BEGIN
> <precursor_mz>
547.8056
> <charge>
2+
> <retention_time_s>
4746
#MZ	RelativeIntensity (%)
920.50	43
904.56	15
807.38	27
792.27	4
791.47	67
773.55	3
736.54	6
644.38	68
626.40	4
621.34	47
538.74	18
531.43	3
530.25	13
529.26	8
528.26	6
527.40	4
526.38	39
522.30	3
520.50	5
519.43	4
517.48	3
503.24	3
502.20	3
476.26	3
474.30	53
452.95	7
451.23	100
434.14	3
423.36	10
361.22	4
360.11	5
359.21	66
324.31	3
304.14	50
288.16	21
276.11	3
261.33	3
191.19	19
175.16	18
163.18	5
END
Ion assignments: 163.18 -> a1, 175.16 -> y1, 191.19 -> b1, 276.11 -> a2, 288.16 -> y2, 304.14 -> b2, 359.21 -> y3, 360.11 -> y3 M+1, 423.36 -> a3, 451.23 -> b3, 452.95 -> y8(2+), 474.30 -> y4, 522.30 -> a4, 528.26 -> y5-NH3, 538.74 -> precursor-H2O(2+), 621.34 -> b5, 626.40 -> y6-H2O, 644.38 -> y6, 773.55 -> y7-H2O, 791.47 -> y7, 792.27 -> y7 M+1, 807.38 -> b7, 904.56 -> y8, 920.50 -> b8
Best candidate: [+43.0058]-FLFVADAIR [very likely, 90%]
Modifications: carbamylation on the N-terminus; Precursor mass error: +4.2 ppm; Backbone bonds with an ion: 7 of 8; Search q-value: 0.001; Protein: Ribulose bisphosphate carboxylase large chain (cbbL, A0A1E7YS71); Residues: 210-218; Organism: Acidithiobacillus caldus; Residues whose order the peaks leave open: V4-A5

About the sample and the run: The sample originates from Acidithiobacillus caldus. The sample: strain: DSM 8584; genome: GCF_000175575.2; setting: axenic continuous culture, 38 °C; medium: Mackintosh basal salt medium with 5 mM potassium tetrathionate, pH 2.0. Peptides were produced with trypsin as the protease. Fragmentation was carried out by CID, with LTQ Orbitrap Elite as the instrument. Low-resolution MS/MS; allow 0.5 m/z on fragment masses.